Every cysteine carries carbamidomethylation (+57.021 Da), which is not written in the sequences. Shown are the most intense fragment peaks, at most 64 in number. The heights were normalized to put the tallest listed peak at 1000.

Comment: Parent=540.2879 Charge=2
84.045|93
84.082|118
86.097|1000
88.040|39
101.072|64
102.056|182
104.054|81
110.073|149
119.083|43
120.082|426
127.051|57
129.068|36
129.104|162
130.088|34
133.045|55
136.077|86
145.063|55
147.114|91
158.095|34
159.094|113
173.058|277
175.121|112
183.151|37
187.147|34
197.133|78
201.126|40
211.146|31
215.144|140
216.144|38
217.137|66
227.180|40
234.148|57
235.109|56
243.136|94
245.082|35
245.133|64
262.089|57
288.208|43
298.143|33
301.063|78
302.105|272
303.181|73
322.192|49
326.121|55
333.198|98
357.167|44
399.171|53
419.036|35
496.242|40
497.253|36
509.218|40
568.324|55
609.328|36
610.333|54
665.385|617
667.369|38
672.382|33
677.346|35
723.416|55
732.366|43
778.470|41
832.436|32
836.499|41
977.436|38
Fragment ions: 175.121 y1, 322.192 y2, 568.324 y4, 665.385 y5, 333.198 y5++, 778.470 y6, 173.058 b2, 302.105 b3, 158.095 y1-NH3, 145.063 a2, 183.151 int LP-CO, 211.146 int LP, 217.137 int PF-CO, 243.136 int EL, 245.082 int DE, 245.133 int PF, 84.045 immonium E-H2O, 86.097 immonium L/I, 88.040 immonium D, 102.056 immonium E, 120.082 immonium F
Interpretation: GDELPFVFR
Probability: 99%
Chemical formula: C51H74N12O14; Bond coverage: 6 of 8; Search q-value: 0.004; Protein: Cocaine esterase (CES2, O00748); Protein positions: 458-466; Specificity: one end was not made by the enzyme

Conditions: The sample comes from Homo sapiens. Sample conditions: strain: HK-2; material: cells; treatment: sodium oxalate. The sample was digested using trypsin. Spectra from Q Exactive, fragmentation method HCD.